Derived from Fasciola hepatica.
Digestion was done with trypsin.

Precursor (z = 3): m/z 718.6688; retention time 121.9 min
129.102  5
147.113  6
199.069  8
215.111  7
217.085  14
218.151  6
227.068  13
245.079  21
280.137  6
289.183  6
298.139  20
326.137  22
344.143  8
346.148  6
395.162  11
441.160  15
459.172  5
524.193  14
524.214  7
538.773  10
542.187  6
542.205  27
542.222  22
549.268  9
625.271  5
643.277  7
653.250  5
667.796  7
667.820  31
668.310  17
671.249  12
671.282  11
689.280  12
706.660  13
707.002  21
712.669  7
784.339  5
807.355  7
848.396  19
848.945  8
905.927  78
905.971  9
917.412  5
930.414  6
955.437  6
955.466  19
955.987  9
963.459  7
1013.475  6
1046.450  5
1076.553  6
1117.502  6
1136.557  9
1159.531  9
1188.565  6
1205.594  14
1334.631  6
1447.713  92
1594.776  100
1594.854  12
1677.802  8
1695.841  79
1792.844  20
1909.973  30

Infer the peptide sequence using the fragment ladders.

Precursor m/z = 718.6688, charge = 3+, neutral mass = 2152.985 Da.

The y series is read from the C-terminus and starts from water plus a proton (19.018):
y1 147.113: +128.095 = K
y2 218.151: +71.038 = A
y3 289.183: +71.032 = A
y5 549.268: +260.085 = a gap consistent with E + M
y7 807.355: +258.087 = a mass that would fit E + E
y8 963.459: +156.104 = R
y9 1076.553: +113.094 = L/I
y10 1205.594: +129.041 = E
y11 1334.631: +129.037 = E
y12 1447.713: +113.082 = L/I
y13 1594.776: +147.063 = F
y14 1695.841: +101.065 = T
From the final y ion to the whole peptide (MH+): 458.15 = a gap of unknown composition

We read the b series from the N-terminus, starting from a proton (1.007):
b2 245.079: +244.072 = a gap consistent with D + E, or M(+15.99) + P
b3 344.143: +99.064 = V
b4 459.172: +115.029 = D

Reading, N- to C-terminus: <244.072>VDTFLEELR<258.087><260.085>AAK (unresolved stretches are given as masses). Each L may be isoleucine.

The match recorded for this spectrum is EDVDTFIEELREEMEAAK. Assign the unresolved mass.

ED weighs 244.070, for the gap of 244.072.
EE weighs 258.085, for the gap of 258.087.
ME weighs 260.083, for the gap of 260.085.
Whole peptide: calculated 2152.983 Da, measured 2152.985.

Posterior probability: 99%
Identified fragments:
1594.776  y13
1447.713  y12
1695.841  y14
905.927  y15++
667.820  y11++
542.205  b5-H2O
326.137  b3-H2O
245.079  b2
1792.844  y15-H2O
955.466  y16++
441.160  b4-H2O
217.085  a2
1205.594  y10
227.068  b2-H2O
689.280  b6-H2O
538.773  y9++
549.268  y5
344.143  b3
1677.802  y14-H2O
807.355  y7
963.459  y8
712.669  precursor-H2O+++
218.151  y2
1076.553  y9
1334.631  y11
147.113  y1
289.183  y3
1188.565  y10-NH3
129.102  y1-H2O
459.172  b4